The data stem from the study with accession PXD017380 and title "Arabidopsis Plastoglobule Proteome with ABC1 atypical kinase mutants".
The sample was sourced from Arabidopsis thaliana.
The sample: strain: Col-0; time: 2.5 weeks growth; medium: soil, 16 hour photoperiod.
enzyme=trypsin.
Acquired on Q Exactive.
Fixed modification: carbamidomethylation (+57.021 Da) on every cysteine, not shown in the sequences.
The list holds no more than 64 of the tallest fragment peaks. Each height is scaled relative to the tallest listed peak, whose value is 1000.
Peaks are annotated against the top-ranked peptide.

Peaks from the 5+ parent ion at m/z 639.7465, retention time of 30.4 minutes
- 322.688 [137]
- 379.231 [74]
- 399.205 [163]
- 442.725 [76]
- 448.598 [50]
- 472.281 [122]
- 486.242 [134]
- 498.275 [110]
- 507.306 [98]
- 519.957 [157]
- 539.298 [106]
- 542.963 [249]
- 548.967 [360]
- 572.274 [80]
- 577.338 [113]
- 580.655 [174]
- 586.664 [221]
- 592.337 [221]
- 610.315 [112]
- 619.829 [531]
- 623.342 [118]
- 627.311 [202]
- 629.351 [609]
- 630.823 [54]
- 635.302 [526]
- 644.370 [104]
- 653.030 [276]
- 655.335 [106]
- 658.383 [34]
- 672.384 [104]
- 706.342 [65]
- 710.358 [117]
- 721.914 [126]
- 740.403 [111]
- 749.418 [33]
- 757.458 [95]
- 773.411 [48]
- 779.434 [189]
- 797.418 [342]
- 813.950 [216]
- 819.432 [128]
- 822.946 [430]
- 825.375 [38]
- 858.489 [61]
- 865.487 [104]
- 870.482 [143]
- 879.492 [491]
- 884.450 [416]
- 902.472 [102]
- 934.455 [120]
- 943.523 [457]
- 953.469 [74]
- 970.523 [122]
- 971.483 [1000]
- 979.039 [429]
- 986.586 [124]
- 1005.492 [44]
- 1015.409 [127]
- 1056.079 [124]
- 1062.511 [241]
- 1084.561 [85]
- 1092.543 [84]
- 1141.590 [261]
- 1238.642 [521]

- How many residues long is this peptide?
  Number of residues: 30.

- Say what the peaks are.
  971.483 y9 | 629.351 b17^3+ | 619.829 y12^2+ | 1238.642 y12 | 879.492 b16^2+ | 943.523 b17^2+ | 822.946 b15^2+ | 979.039 b18^2+ | 884.450 y8 | 548.967 b15^3+ | 797.418 y7 | 653.030 b18^3+ | 1141.590 y11 | 586.664 b16^3+ | 813.950 b15-H2O^2+ | 627.311 y5 | 779.434 b14^2+ | 399.205 y3 | 519.957 b14^3+ | 870.482 b16-H2O^2+ | 322.688 b6^2+ | 486.242 y9^2+ | 819.432 y16^2+ | 721.914 b13^2+ | 986.586 b9 | 1056.079 b20^2+ | 970.523 b18-NH3^2+ | 710.358 y14-H2O^2+ | 740.403 y6 | 498.275 y4 | 655.335 y13^2+ | 644.370 b6 | 672.384 b12^2+ | 507.306 b5 | 757.458 b7 | 1084.561 y10 | 572.274 internal PPYVD | 442.725 y8^2+ | 953.469 y9-H2O | 379.231 b7^2+ | 858.489 b8 | 448.598 b12^3+

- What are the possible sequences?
  RPVPGHITKPPYVDSLQAPGISSGLEVHDK
How sure: almost certain, 99%

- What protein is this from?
  Methionine aminopeptidase 1D, chloroplastic/mitochondrial (MAP1D, Q9FV50), residues 81 to 110 (shared; other genes: 2).

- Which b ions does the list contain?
  b5, b6, b7, b8, b9, b12, b13, b14, b15, b16, b17, b18 and b20.

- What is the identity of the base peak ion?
  m/z 971.483 is identified as y9, representing the last 9 residues (SSGLEVHDK), charge 1+.